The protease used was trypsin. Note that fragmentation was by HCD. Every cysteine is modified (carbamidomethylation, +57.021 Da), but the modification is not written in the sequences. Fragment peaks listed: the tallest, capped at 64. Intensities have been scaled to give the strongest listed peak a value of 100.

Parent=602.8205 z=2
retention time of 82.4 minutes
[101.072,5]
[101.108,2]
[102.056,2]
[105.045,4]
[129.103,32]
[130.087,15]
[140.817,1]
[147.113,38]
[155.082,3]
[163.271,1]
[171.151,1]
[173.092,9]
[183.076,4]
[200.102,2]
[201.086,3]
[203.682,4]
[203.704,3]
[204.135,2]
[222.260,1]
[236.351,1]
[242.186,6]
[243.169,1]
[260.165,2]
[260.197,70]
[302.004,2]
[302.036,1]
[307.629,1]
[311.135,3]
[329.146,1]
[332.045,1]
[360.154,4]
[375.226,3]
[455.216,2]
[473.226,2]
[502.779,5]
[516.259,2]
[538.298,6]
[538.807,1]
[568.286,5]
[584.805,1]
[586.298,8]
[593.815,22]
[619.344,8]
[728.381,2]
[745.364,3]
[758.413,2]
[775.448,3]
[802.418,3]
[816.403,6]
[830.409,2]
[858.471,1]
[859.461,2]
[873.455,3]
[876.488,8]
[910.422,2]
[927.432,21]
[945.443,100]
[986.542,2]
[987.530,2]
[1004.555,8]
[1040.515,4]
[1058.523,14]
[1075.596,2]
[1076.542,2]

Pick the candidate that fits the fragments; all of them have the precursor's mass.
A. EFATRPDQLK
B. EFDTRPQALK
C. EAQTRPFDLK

Chosen: C (EAQTRPFDLK). Series b and y, matched ions: 7 for A, 7 for B and 17 for C.

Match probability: 0.99
Fragment matches: 945.443 = b8 | 260.197 = y2 | 147.113 = y1 | 129.103 = y1-H2O | 593.815 = parent-H2O^2 | 927.432 = b8-H2O | 130.087 = y1-NH3 | 1058.523 = b9 | 173.092 = a2 | 876.488 = y7 | 619.344 = y5 | 1004.555 = y8 | 586.298 = b5 | 242.186 = y2-H2O | 538.298 = y9^2 | 101.072 = imm. Q | 568.286 = b5-H2O | 502.779 = y8^2 | 360.154 = internal PFD | 183.076 = b2-H2O | 1040.515 = b9-H2O | 375.226 = y3 | 775.448 = y6 | 311.135 = b3-H2O | 201.086 = b2 | 802.418 = a7 | 1075.596 = y9 | 758.413 = y6-NH3 | 830.409 = b7 | 200.102 = internal AQ | 987.530 = y8-NH3 | 986.542 = y8-H2O | 516.259 = internal RPFD | 102.056 = a1 | 859.461 = y7-NH3 | 473.226 = b8^2 | 101.108 = imm. K | 243.169 = y2-NH3 | 329.146 = b3